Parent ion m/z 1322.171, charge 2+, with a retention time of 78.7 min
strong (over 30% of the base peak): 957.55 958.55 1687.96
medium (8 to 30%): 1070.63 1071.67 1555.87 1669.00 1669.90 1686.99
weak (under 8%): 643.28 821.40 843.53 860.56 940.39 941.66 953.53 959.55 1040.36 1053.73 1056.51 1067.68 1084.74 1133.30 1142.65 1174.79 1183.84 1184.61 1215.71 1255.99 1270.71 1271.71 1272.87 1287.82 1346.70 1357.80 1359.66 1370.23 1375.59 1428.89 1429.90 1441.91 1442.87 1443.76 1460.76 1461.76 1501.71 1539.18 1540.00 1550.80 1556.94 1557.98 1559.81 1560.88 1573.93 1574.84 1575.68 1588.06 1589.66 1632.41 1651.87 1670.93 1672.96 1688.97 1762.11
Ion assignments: 860.56 = y8; 957.55 = y9; 1070.63 = y10; 1183.84 = y11; 1270.71 = y12; 1357.80 = y13; 1428.89 = y14; 1672.96 = y16; 1084.74 = b11; 1215.71 = b12; 1460.76 = b15; 1573.93 = b16; 1686.99 = b17; 1443.76 = b15-NH3; 1555.87 = b16-H2O; 1669.00 = b17-H2O; 1669.90 = b17-NH3; 958.55 = y9 isotope; 1071.67 = y10 isotope; 1271.71 = y12 isotope; 1429.90 = y14 isotope; 1461.76 = b15 isotope; 1556.94 = b16-H2O isotope; 1670.93 = b17-NH3 isotope
Assignment: DISVGEGDVVLMASSLIPGNENAVTR [90%]
Modified residues: none
Monoisotopic mass: 2642.3221 Da
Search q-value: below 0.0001
Measured neutral mass: 2642.327 Da

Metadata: The sample derives from Cutibacterium granulosum DSM 20700. Digested with trypsin. MS2 spectra: CID, acquired on Orbitrap Fusion Lumos. Fragment masses are of low resolution, good to about 0.5 m/z.